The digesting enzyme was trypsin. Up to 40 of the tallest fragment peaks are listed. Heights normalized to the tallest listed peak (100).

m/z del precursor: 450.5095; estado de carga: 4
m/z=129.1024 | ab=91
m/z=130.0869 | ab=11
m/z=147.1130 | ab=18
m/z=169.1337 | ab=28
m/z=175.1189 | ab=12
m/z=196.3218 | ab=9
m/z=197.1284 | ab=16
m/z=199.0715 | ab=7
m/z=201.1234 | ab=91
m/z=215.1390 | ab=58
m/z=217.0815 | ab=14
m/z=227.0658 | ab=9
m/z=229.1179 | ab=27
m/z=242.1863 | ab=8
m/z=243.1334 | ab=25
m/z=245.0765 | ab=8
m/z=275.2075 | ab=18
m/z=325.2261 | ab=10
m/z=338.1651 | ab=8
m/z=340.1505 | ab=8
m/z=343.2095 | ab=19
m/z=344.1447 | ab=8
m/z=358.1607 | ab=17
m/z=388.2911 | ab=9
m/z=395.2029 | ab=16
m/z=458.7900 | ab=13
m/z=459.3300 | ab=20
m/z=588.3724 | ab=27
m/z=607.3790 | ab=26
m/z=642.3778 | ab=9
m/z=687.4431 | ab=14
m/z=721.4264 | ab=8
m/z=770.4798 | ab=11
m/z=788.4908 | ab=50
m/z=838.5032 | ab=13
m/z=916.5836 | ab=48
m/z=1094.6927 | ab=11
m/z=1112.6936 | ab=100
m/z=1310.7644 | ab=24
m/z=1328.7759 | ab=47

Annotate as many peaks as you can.
- 1112.6936: y10+
- 129.1024: y1-H2O+
- 201.1234: int(TV)
- 215.1390: a2+
- 788.4908: y7+
- 916.5836: y8+
- 1328.7759: y12+
- 169.1337: int(PV-CO)
- 229.1179: int(DL)
- 588.3724: y5+
- 607.3790: y11++
- 243.1334: b2+
- 1310.7644: y12-H2O+
- 459.3300: y4+
- 275.2075: y2+
- 147.1130: y1+
- 358.1607: b3+
- 197.1284: int(PV)
- 217.0815: int(DT)
- 687.4431: y6+
- 458.7900: y8++
- 770.4798: y7-H2O+
- 130.0869: y1-NH3+
- 1094.6927: y10-H2O+
- 325.2261: int(PVK)
- 388.2911: y3+
- 227.0658: int(ED-H2O)
- 245.0765: int(ED)
- 721.4264: y13++
- 344.1447: int(DLD)
- 242.1863: int(LK)
- 340.1505: b3-H2O+
- 199.0715: int(DT-H2O)

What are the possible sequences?
IEDLDTPVKTVEALKK
Posterior probability: 99%
Other possibilities: n/a

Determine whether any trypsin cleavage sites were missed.
It contains 2, located after K9 and K15.

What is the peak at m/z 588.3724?
The ion observed at m/z 588.3724 is y5+. It represents the last 5 residues (EALKK), charge 1+.

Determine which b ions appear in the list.
b2 and b3.

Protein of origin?
Elongation factor 3 (SMACR_03040, A0A8S8ZNZ7), residues 44 to 59.